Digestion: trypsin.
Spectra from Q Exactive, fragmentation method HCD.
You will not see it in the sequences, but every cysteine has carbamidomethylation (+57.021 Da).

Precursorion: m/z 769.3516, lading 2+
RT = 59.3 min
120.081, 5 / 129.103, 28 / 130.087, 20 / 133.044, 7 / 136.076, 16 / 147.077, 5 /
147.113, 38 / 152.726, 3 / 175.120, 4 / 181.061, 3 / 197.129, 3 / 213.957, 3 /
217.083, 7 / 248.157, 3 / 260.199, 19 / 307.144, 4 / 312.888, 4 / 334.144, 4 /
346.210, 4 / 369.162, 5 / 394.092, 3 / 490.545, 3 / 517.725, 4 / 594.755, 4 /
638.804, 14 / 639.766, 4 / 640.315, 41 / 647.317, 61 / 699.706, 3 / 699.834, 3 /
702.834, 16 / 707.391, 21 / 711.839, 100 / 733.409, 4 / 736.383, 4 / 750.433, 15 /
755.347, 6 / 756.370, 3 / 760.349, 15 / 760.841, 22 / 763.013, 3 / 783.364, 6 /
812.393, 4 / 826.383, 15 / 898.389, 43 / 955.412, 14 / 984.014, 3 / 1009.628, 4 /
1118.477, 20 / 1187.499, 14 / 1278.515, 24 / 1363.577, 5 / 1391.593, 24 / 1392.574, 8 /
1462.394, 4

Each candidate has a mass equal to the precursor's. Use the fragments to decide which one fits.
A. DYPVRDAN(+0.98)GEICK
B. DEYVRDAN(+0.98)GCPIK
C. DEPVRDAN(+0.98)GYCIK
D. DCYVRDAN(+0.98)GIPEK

C, sequence DEPVRDAN(+0.98)GYCIK.

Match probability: 99%
Labelled peaks: y1-H2O 129.103 | y1-NH3 130.087 | immonium C(cam) 133.044 | immonium Y 136.076 | y1 147.113 | internal PV 197.129 | a2 217.083 | y2 260.199 | y11-NH3^2 638.804 | b11^2 639.766 | y5 640.315 | y11^2 647.317 | y12-H2O^2 702.834 | y12^2 711.839 | y6 755.347 | p-H2O^2 760.349 | p-NH3^2 760.841 | b7 783.364 | y7 826.383 | b8 898.389 | b9 955.412 | b10 1118.477 | b11 1278.515 | b12 1391.593